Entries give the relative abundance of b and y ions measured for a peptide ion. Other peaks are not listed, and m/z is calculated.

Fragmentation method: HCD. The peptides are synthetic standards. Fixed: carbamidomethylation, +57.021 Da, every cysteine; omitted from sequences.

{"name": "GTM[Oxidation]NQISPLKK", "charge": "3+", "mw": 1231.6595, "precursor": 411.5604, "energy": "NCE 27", "msms": [[147.113,8,"y1"],[159.076,17,"b2"],[243.176,17,"y4++"],[275.208,18,"y2"],[286.692,15,"y5++"],[306.112,3,"b3"],[343.234,1,"y6++"],[388.292,8,"y3"],[407.263,1,"y7++"],[420.155,5,"b4"],[464.285,10,"y8++"],[485.345,100,"y4"],[537.802,54,"y9++"],[548.213,39,"b5"],[572.377,88,"y5"],[588.326,2,"y10++"],[661.297,6,"b6"],[685.461,15,"y6"],[813.519,4,"y7"],[927.562,2,"y8"]]}

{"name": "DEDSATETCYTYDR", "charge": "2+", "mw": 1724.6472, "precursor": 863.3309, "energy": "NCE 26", "msms": [[175.119,13,"y1"],[245.077,44,"b2"],[290.146,15,"y2"],[360.104,40,"b3"],[447.136,22,"b4"],[453.209,23,"y3"],[518.173,16,"b5"],[554.257,33,"y4"],[604.748,3,"y9++"],[619.221,14,"b6"],[640.267,2,"y10++"],[683.783,2,"y11++"],[717.320,23,"y5"],[741.296,2,"y12++"],[748.263,6,"b7"],[849.311,6,"b8"],[877.351,46,"y6"],[978.399,82,"y7"],[1009.341,2,"b9"],[1107.441,65,"y8"],[1208.489,100,"y9"],[1279.526,30,"y10"],[1366.558,18,"y11"],[1481.585,10,"y12"]]}

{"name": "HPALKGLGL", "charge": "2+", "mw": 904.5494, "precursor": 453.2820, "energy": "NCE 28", "msms": [[132.102,10,"y1"],[189.123,16,"y2"],[235.119,39,"b2"],[302.207,1,"y3"],[306.156,1,"b3"],[336.226,7,"y7++"],[359.229,12,"y4"],[384.753,100,"y8++"],[387.735,13,"b8++"],[419.240,3,"b4"],[487.324,15,"y5"],[547.335,4,"b5"],[600.408,16,"y6"],[604.357,6,"b6"],[671.445,30,"y7"],[717.441,6,"b7"],[768.498,93,"y8"],[774.462,3,"b8"]]}

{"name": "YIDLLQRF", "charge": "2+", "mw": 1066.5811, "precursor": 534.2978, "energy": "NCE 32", "msms": [[166.086,18,"y1"],[277.155,10,"b2"],[322.187,6,"y2"],[392.182,16,"b3"],[450.246,10,"y3"],[451.758,2,"b7++"],[563.330,20,"y4"],[676.414,20,"y5"],[791.441,100,"y6"],[904.525,11,"y7"]]}

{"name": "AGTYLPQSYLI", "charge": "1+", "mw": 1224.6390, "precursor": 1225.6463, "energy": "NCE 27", "msms": [[393.177,3,"b4"],[506.261,7,"b5"],[603.314,3,"b6"],[720.393,100,"y6"],[731.372,6,"b7"],[818.404,8,"b8"],[833.477,9,"y7"],[981.468,13,"b9"],[1094.552,16,"b10"]]}

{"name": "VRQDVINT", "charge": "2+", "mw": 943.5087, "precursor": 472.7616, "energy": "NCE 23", "msms": [[120.066,12,"y1"],[234.108,32,"y2"],[256.177,2,"b2"],[299.669,4,"b5++"],[347.193,4,"y3"],[356.211,3,"b6++"],[413.233,7,"b7++"],[499.262,7,"b4"],[598.331,54,"b5"],[711.415,100,"b6"],[825.458,22,"b7"]]}

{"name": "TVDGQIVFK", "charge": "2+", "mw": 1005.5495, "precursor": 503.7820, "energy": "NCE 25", "msms": [[147.113,3,"y1"],[201.123,29,"b2"],[294.181,4,"y2"],[316.150,2,"b3"],[393.250,4,"y3"],[453.258,3,"y8++"],[506.334,2,"y4"],[691.414,9,"y6"],[806.441,100,"y7"],[905.509,3,"y8"]]}

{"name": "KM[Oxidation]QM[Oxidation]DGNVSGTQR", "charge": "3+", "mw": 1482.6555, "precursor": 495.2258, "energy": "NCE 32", "msms": [[175.119,5,"y1"],[274.643,1,"y5++"],[276.138,2,"b2"],[303.178,3,"y2"],[333.633,4,"b5++"],[362.144,1,"b6++"],[404.225,5,"y3"],[419.165,5,"b7++"],[461.247,47,"y4"],[468.699,8,"b8++"],[548.279,100,"y5"],[551.232,3,"b4"],[647.347,14,"y6"],[666.259,5,"b5"],[723.280,7,"b6"],[761.390,4,"y7"],[837.323,28,"b7"]]}

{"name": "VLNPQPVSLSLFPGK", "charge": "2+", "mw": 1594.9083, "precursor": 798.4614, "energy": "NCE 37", "msms": [[147.113,9,"y1"],[204.134,16,"y2"],[213.160,44,"b2"],[301.187,100,"y3"],[327.203,22,"b3"],[424.255,3,"b4"],[448.255,40,"y4"],[522.808,4,"y10++"],[552.314,2,"b5"],[561.340,11,"y5"],[648.372,13,"y6"],[649.367,3,"b6"],[761.456,5,"y7"],[848.488,16,"y8"],[947.556,4,"y9"],[948.551,1,"b9"],[1044.609,56,"y10"],[1172.667,1,"y11"],[1269.720,9,"y12"]]}

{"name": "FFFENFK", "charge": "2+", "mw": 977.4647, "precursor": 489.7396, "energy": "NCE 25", "msms": [[147.113,1,"y1"],[294.181,2,"y2"],[295.144,20,"b2"],[342.671,1,"y5++"],[408.224,5,"y3"],[416.205,3,"y6++"],[537.267,10,"y4"],[684.335,100,"y5"],[831.404,26,"y6"]]}

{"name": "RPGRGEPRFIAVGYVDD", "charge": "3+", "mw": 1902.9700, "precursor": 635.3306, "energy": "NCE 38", "msms": [[134.045,32,"y1"],[249.072,49,"y2"],[254.161,3,"b2"],[311.183,3,"b3"],[327.178,16,"b6++"],[348.140,5,"y3"],[453.754,2,"b8++"],[524.305,5,"b5"],[527.289,3,"b9++"],[619.349,23,"b11++"],[653.348,10,"b6"],[668.883,12,"b12++"],[697.394,100,"b13++"],[778.926,58,"b14++"],[828.460,5,"b15++"],[874.442,5,"y16++"],[885.974,4,"b16++"],[1251.637,3,"y11"]]}

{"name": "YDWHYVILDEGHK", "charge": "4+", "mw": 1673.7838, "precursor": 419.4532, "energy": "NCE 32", "msms": [[142.589,3,"y2++"],[147.113,18,"y1"],[171.100,5,"y3++"],[235.622,5,"y4++"],[279.098,8,"b2"],[284.172,24,"y2"],[293.135,6,"y5++"],[301.622,2,"b4++"],[341.193,41,"y3"],[349.677,10,"y6++"],[383.153,11,"b5++"],[406.219,3,"y7++"],[432.687,2,"b6++"],[470.236,49,"y4"],[585.263,100,"y5"],[602.236,68,"b4"],[605.814,3,"y10++"],[698.347,64,"y6"],[765.299,14,"b5"],[811.431,15,"y7"],[864.367,18,"b6"],[910.499,2,"y8"],[977.452,4,"b7"],[1073.563,2,"y9"]]}

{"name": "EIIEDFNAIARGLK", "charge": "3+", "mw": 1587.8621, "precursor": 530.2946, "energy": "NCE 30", "msms": [[147.113,11,"y1"],[243.134,26,"b2"],[317.218,2,"y3"],[356.218,10,"b3"],[364.742,1,"y7++"],[421.764,6,"y8++"],[473.319,2,"y4"],[495.298,22,"y9++"],[544.357,11,"y5"],[552.812,51,"y10++"],[617.333,100,"y11++"],[657.441,10,"y6"],[673.875,62,"y12++"],[728.478,8,"y7"],[730.417,3,"y13++"],[842.521,6,"y8"],[989.589,2,"y9"],[1104.616,3,"y10"]]}

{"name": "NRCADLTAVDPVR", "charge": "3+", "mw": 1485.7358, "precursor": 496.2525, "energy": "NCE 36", "msms": [[175.119,32,"y1"],[186.124,7,"y3++"],[271.151,3,"b2"],[274.187,3,"y2"],[309.127,3,"b5++"],[371.240,100,"y3"],[416.193,3,"b7++"],[431.182,4,"b3"],[486.267,23,"y4"],[502.219,4,"b4"],[585.336,21,"y5"],[617.246,68,"b5"],[656.373,23,"y6"],[730.330,12,"b6"],[757.420,9,"y7"],[831.378,7,"b7"],[902.415,7,"b8"]]}